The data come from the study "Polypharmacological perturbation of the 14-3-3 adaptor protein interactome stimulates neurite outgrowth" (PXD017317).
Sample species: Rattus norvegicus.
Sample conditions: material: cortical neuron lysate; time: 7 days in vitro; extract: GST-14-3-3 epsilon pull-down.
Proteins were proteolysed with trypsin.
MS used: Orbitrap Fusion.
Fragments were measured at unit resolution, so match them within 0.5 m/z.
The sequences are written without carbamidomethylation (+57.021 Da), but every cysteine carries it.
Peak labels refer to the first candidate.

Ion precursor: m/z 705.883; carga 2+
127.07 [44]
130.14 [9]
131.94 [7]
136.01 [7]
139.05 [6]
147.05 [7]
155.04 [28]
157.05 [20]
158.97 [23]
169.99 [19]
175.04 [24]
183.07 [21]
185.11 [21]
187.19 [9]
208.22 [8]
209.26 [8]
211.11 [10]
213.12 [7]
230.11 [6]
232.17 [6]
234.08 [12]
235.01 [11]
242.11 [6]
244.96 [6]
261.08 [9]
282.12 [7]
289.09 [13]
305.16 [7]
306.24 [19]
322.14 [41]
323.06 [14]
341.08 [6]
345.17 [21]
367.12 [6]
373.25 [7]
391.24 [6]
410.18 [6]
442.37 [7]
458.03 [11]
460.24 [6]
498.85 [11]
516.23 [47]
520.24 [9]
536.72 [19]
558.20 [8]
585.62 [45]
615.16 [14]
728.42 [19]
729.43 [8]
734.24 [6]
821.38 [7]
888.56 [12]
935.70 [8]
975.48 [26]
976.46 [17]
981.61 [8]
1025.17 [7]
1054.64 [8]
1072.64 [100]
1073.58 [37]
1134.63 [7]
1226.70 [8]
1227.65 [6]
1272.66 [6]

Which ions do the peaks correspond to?
y1 +R (175.04), y2 +M (306.24), y4 +PL (516.23), y5 +V (615.16), y6 +I (728.42), y7 +C (888.56), y8 +S (975.48), y9 +P (1072.64), y9 2+ (536.72), y10 2+ +P (585.62), y11 +G (1226.70), b2 +LA (185.11), b3 +G (242.11), y2-NH3 (289.09), y9-H2O (1054.64), a2 or y1-H2O (157.05), y6 M+1 (729.43), y8 M+1 (976.46), y9 M+1 (1073.58), y11 M+1 (1227.65)

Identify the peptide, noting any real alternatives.
LAGPPSCIVPLMR 99%

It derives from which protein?
Serine/threonine-protein kinase PAK 5 (Pak5, D4A280), residues 701 to 713.

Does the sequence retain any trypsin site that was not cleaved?
Zero.